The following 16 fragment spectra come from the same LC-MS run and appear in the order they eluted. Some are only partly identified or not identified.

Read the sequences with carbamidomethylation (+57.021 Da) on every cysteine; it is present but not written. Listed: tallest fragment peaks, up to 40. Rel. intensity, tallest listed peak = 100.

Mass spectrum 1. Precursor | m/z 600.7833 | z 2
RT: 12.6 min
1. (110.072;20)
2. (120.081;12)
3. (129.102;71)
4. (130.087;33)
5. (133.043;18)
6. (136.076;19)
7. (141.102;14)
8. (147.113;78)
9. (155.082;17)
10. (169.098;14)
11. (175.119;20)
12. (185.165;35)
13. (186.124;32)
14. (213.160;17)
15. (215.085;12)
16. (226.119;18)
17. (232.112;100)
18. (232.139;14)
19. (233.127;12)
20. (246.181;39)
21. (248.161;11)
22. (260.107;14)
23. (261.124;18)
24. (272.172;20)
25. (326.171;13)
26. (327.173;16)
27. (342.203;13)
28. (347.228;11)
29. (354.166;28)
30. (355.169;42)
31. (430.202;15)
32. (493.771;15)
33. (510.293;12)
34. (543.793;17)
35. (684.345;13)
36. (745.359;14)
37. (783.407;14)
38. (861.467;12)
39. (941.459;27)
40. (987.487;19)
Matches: unknown

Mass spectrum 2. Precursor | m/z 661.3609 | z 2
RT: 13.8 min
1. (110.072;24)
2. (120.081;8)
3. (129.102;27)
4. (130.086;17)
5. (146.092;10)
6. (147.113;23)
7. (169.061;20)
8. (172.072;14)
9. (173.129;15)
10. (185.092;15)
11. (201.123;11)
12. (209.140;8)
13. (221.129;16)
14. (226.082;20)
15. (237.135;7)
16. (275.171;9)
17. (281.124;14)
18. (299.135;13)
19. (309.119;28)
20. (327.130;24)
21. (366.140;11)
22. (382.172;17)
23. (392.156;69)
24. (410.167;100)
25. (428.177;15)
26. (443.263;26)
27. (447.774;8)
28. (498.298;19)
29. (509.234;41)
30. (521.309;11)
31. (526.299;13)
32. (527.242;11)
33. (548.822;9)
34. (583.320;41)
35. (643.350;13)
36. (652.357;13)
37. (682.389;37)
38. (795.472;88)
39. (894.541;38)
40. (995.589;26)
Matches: unidentified

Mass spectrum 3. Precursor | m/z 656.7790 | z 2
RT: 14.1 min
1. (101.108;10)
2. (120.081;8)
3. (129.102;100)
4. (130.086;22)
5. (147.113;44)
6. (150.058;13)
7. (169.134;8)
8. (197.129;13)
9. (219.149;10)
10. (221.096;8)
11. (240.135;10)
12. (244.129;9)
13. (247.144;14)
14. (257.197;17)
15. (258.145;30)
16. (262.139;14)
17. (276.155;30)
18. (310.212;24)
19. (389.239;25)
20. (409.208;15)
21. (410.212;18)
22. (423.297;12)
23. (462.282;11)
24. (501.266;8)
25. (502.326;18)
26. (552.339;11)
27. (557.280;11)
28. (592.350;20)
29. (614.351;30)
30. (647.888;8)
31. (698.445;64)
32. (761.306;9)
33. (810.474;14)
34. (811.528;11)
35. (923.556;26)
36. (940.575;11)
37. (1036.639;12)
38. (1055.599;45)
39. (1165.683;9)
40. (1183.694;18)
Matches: unidentified

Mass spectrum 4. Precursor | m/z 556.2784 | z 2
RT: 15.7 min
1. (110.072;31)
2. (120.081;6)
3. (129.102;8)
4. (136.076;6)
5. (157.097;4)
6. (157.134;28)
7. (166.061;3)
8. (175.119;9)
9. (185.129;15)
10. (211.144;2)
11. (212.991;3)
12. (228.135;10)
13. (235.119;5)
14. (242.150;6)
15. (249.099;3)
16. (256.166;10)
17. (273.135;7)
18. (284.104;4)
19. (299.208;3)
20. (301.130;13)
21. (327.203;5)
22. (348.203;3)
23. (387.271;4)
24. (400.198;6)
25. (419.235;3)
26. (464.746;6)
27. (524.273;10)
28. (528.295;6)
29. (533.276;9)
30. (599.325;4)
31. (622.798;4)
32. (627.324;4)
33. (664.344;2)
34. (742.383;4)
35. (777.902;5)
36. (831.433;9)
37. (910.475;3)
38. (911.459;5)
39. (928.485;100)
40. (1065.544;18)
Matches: no peptide assigned

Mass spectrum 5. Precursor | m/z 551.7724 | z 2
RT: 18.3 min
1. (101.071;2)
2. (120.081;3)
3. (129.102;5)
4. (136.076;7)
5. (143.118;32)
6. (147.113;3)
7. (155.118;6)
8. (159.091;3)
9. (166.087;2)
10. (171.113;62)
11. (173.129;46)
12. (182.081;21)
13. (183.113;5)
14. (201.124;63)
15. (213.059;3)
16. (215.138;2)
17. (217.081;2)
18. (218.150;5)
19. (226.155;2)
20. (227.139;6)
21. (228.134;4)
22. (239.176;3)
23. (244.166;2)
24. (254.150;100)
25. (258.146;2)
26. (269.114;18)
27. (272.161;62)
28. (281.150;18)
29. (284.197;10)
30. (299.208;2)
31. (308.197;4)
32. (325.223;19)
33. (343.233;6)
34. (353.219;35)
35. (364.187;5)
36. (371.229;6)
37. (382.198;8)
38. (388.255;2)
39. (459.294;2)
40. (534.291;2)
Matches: no peptide assigned

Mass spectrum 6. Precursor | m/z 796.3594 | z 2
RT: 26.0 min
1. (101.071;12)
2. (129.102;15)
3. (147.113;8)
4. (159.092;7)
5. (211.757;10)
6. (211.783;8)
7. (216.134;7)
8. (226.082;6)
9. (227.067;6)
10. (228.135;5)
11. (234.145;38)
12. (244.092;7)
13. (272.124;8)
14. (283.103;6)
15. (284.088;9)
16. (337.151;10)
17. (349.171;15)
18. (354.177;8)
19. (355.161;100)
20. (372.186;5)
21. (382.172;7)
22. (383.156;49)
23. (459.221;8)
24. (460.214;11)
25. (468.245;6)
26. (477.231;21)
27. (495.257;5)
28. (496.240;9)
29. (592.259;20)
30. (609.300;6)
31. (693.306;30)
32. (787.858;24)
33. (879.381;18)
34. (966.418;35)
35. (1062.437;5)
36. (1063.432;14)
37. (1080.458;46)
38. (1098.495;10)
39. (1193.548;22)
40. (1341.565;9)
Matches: no confident match

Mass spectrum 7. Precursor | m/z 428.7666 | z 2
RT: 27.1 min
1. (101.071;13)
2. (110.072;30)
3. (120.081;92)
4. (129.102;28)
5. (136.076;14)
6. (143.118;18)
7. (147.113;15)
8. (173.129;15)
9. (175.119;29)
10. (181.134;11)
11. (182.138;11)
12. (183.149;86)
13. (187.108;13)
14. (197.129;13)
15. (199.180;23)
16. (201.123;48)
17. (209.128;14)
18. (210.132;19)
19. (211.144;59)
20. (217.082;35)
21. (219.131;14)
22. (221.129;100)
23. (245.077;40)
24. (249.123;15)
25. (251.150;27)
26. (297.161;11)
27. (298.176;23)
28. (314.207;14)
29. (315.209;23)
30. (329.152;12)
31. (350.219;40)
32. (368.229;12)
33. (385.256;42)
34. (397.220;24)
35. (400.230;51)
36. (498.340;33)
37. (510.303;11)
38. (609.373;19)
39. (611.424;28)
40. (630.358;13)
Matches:
  LISGTPLR, low
Ion assignments:
385.256	y3
175.119	y1
199.180	a2
314.207	b3
630.358	y6
368.229	y3-NH3

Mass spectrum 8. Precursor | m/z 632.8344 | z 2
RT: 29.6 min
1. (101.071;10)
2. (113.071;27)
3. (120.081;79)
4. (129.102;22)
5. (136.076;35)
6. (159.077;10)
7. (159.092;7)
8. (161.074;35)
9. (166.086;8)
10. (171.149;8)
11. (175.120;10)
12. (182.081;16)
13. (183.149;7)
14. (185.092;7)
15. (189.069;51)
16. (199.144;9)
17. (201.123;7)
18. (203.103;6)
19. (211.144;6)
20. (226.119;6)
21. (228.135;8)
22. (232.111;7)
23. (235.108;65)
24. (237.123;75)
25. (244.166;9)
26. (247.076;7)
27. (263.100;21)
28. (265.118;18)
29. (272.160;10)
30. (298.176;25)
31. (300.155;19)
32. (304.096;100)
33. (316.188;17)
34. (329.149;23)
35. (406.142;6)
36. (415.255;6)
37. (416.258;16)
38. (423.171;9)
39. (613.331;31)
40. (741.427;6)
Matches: unassigned

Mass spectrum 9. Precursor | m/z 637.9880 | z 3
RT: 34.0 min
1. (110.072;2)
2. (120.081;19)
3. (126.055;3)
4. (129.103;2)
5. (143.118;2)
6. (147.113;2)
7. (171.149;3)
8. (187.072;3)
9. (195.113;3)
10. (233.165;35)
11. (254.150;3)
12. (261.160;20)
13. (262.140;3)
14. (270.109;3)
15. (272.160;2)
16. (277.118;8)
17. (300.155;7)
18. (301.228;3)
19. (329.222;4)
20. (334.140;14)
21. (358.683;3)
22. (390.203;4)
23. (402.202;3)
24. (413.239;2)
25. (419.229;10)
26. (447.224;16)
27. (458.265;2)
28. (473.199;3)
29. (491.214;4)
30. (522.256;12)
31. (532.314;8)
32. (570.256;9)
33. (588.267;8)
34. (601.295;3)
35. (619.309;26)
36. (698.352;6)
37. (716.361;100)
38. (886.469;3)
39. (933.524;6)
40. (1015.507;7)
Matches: no peptide assigned

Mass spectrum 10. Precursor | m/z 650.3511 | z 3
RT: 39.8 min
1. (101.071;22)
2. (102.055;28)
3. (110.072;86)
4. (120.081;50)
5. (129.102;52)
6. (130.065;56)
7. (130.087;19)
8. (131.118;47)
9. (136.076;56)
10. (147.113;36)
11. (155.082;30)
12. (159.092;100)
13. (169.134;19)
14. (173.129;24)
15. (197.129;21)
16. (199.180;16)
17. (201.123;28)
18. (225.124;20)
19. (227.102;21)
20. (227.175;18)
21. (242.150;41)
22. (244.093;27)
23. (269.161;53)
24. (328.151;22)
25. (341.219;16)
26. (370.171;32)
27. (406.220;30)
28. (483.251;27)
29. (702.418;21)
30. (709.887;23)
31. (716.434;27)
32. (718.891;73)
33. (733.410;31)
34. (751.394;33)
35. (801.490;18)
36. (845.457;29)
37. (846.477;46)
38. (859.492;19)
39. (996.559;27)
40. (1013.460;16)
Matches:
  LQDGVPETIHTLQEAGIK, high
Modified residues: none
Monoisotopic mass: 1948.0266 Da
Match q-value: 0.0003
Ion assignments:
110.072	H immonium
718.891	y13(2+)
129.102	y1-H2O
242.150	b2
147.113	y1
102.055	E immonium
996.559	y9
709.887	y13-H2O(2+)
328.151	internal-PET
101.071	Q immonium
225.124	b2-NH3
130.087	y1-NH3
859.492	y8

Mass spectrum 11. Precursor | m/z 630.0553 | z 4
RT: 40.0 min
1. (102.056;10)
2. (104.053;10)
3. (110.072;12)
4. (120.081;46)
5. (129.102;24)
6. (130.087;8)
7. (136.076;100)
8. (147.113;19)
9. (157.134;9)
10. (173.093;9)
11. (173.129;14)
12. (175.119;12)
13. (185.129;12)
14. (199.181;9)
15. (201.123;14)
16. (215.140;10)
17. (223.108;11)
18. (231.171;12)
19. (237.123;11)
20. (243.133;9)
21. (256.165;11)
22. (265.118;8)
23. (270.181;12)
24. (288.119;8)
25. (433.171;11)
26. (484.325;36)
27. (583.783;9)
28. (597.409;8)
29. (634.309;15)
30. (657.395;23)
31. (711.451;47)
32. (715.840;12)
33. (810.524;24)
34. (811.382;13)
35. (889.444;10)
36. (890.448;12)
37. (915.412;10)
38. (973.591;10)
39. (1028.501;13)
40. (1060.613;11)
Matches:
  [-17.0265]-QLKEDVDLYYTGEMSHHEVLK, high
Modified residues: cyclisation to pyroglutamate on the N-terminus
Monoisotopic mass: 2516.1893 Da
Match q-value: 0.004
Ion assignments:
136.076	Y immonium
129.102	y1-H2O
147.113	y1
634.309	y11(2+)
811.382	b7
110.072	H immonium
715.840	y12(2+)
104.053	M immonium
102.056	E immonium
583.783	y10(2+)
288.119	internal-TGE
130.087	y1-NH3

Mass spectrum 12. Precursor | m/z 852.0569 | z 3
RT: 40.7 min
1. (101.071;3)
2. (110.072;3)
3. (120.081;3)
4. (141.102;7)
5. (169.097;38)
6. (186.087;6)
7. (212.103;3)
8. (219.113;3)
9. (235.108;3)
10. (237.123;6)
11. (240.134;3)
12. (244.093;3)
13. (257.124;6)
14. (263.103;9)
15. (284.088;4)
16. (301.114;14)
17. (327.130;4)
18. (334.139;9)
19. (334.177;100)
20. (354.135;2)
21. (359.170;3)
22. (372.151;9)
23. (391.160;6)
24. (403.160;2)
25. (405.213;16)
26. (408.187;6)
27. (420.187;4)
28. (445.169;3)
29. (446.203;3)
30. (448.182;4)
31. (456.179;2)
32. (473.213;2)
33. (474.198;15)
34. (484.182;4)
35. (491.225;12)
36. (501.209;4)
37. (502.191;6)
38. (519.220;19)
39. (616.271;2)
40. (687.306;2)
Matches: unknown

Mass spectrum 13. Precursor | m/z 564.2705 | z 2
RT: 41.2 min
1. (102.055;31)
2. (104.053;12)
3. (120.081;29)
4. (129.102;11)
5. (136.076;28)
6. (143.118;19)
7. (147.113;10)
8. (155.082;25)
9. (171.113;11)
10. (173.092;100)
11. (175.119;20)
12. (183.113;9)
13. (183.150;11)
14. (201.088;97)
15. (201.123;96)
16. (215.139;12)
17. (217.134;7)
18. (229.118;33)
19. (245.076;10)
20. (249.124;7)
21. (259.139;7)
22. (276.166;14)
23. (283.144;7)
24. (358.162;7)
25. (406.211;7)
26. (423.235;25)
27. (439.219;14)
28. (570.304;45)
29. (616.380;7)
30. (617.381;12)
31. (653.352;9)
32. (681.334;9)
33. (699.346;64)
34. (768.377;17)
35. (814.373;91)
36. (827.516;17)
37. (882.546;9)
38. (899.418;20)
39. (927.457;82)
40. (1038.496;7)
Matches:
  DLMDTLYEK, high
Modified residues: none
Monoisotopic mass: 1126.5216 Da
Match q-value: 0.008
Ion assignments:
201.123	a2
229.118	b2
102.055	E immonium
136.076	Y immonium
899.418	y7
768.377	y6
439.219	y3
104.053	M immonium
129.102	y1-H2O
147.113	y1
653.352	y5

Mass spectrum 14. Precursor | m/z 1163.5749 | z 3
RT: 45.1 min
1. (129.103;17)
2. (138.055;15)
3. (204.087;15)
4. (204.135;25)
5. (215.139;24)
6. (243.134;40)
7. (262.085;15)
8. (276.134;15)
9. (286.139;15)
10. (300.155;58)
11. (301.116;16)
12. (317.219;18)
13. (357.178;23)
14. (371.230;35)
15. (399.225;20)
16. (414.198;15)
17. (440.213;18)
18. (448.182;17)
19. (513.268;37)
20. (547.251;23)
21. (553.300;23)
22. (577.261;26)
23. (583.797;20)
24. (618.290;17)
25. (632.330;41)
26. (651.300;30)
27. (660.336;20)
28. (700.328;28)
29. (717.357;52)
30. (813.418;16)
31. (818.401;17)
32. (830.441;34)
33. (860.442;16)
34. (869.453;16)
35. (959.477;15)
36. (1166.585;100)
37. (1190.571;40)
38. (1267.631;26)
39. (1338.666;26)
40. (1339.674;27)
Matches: unassigned

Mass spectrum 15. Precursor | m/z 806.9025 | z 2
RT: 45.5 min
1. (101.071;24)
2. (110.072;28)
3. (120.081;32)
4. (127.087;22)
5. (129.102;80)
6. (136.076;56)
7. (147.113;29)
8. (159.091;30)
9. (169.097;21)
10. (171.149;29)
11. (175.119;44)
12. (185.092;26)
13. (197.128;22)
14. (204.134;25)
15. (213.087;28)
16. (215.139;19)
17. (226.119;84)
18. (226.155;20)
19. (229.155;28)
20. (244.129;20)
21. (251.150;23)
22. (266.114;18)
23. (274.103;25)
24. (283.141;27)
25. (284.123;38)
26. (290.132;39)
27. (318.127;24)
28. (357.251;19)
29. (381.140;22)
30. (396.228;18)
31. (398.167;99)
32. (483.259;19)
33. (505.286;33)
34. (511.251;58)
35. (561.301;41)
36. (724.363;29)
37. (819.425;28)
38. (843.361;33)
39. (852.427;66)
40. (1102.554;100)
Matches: no peptide assigned

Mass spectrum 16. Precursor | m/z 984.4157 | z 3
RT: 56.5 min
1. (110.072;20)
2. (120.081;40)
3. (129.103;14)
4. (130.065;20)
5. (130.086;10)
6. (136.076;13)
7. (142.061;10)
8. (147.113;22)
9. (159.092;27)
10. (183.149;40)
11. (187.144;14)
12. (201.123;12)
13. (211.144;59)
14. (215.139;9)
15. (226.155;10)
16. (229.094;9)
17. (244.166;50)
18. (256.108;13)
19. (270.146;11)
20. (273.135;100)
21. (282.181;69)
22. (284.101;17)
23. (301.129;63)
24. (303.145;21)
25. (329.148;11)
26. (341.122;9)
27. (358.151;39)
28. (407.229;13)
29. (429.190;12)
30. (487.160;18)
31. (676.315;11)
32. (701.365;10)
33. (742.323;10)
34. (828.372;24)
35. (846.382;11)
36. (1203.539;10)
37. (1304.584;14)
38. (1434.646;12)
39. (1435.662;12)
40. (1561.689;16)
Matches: no peptide assigned

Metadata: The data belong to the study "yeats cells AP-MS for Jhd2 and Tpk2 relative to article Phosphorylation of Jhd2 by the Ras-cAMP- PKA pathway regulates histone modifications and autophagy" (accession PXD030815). The analysed material came from Saccharomyces cerevisiae. Recorded for this sample: material: affinity-purified protein complexes from cell lysate; medium: YPD rich medium; time: grown to OD600 1.0; extract: anti-FLAG or IgG bead affinity purification, on-bead trypsin digest. Digestion protease: trypsin. Instrument used: Q Exactive HF. Fragmentation used: HCD.